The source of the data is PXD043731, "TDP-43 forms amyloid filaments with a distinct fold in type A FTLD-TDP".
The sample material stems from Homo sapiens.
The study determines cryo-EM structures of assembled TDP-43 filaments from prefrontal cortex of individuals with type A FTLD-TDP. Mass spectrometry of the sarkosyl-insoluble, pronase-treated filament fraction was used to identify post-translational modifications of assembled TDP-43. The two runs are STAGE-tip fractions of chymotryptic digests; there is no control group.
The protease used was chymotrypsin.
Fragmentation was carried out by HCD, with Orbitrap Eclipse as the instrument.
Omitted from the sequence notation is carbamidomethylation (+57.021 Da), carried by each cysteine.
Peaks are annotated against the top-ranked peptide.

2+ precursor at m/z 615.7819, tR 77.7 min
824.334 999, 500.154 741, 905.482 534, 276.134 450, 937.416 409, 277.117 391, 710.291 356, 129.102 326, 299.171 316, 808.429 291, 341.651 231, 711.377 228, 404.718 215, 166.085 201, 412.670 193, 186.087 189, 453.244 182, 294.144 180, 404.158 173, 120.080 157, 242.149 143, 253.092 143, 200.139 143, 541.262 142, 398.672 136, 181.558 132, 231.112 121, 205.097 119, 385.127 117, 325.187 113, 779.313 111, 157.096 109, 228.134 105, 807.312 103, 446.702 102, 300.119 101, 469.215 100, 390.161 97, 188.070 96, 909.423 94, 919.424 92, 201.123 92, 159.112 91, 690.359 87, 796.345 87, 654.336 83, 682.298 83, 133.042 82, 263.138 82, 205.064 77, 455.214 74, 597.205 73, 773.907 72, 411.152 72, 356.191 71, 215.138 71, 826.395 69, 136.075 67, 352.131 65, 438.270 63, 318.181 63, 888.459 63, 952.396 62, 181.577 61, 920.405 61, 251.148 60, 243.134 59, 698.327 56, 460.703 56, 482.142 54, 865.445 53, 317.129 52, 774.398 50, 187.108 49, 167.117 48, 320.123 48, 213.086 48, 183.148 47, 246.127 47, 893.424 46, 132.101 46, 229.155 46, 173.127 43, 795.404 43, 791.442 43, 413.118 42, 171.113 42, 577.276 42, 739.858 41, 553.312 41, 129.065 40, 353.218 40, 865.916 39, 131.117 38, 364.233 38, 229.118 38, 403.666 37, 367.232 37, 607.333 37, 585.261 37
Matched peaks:
m/z 166.085: y_1
m/z 294.144: y_2
m/z 385.127: b_3
m/z 500.154: b_4
m/z 597.205: b_5
m/z 710.291: b_6
m/z 824.334: b_7
m/z 412.670: b_7²⁺
m/z 937.416: b_8
m/z 469.215: b_8²⁺
m/z 276.134: y_2-H2O
m/z 277.117: y_2-NH3
m/z 482.142: b_4-H2O
m/z 807.312: b_7-NH3
m/z 403.666: b_7-H2O²⁺
m/z 404.158: b_7-NH3²⁺
m/z 460.703: b_8-NH3²⁺
m/z 682.298: a_6
m/z 909.423: a_8
m/z 325.187: int(PIN)
m/z 356.191: int(NIQ)
m/z 438.270: int(PINI)
m/z 120.080: imm. F
m/z 133.042: imm. C(cam)
Leading candidate: SCHDPINIQF
Reliability: 0.99
PTMs: only the fixed ones | Calculated monoisotopic mass: 1229.5499 Da | Precursor error: -0.5 ppm | Explained intensity: 42% | Bonds covered: 7 of 9 | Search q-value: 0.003 | Protein's organism: Homo sapiens | Observed mass: 1229.549 Da